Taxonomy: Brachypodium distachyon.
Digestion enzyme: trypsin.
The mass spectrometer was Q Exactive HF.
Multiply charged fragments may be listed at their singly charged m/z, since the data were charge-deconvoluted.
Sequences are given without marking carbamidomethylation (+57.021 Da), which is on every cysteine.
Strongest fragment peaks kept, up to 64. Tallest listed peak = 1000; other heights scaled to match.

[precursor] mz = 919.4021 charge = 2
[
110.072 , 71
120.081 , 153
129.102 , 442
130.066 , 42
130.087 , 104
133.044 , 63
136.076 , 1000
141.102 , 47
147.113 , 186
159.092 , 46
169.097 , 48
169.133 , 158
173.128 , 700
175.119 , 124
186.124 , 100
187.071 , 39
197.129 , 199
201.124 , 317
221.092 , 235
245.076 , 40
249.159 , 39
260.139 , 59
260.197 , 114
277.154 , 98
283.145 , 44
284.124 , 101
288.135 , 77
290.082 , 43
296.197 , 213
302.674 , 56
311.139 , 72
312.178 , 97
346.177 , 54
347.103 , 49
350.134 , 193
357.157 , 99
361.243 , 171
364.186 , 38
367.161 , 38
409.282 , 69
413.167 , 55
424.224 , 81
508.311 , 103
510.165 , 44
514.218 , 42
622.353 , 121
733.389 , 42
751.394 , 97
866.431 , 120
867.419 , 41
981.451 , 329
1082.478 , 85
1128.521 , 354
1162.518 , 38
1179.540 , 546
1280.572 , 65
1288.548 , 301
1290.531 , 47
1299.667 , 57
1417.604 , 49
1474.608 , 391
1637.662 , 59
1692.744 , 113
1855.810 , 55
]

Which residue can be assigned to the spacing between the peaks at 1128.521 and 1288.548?
The residue mass of cysteine (C) with carbamidomethylation is 160.031, which matches the gap of 160.027.

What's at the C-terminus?
It is lysine (K).

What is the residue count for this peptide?
15 amino acid residues.

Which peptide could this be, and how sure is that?
1) SIYGECFDDENFTLK [99%]

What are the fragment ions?
120.081 [imm(F)], 129.102 [y1-H2O], 130.087 [y1-NH3], 133.044 [imm(C(cam))], 136.076 [imm(Y)], 147.113 [y1], 173.128 [a2], 187.071 [int. GE], 201.124 [b2], 221.092 [int. YG], 245.076 [int. DE], 249.159 [int. IY-CO], 260.197 [y2], 277.154 [int. IY], 290.082 [int. EC], 346.177 [b3-H2O], 347.103 [int. GEC], 350.134 [int. YGE], 361.243 [y3], 364.186 [b3], 508.311 [y4], 510.165 [int. YGEC], 622.353 [y5], 733.389 [y6-H2O], 751.394 [y6], 866.431 [y7], 981.451 [y8], 1128.521 [y9], 1288.548 [y10], 1417.604 [y11], 1474.608 [y12], 1637.662 [y13]